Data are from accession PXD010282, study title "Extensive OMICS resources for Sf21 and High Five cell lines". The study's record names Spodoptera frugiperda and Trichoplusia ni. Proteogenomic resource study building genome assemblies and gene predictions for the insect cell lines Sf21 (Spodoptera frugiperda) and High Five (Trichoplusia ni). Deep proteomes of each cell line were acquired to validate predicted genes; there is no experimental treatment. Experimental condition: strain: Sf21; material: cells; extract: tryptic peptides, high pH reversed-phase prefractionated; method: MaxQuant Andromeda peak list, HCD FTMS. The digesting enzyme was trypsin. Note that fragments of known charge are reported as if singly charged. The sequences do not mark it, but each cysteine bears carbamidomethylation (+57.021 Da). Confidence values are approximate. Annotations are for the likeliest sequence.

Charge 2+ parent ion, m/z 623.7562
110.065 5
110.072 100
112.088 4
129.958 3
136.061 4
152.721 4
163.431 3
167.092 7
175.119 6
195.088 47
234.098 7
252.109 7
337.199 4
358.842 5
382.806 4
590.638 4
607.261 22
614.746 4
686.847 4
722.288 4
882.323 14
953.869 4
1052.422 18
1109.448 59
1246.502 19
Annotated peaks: y1 (175.119) | y5 (607.261) | y6 (722.288) | y7 (882.323) | y9 (1052.422) | y10 (1109.448) | b2 (195.088) | b3 (252.109) | b3-H2O (234.098) | a2 (167.092) | p-H2O(2+) (614.746) | p (1246.502) | H immonium (110.072) | R-NH3 immonium (112.088)
Hits:
#1 HGGICDCQGSR: 99%
Modifications: only the fixed ones | Monoisotopic mass: 1245.4979 Da | Precursor error: -0.0 ppm | Share of listed intensity explained: 88% | Cleavages seen: 7 of 10 | Order not fixed by the main ion series: C7-S10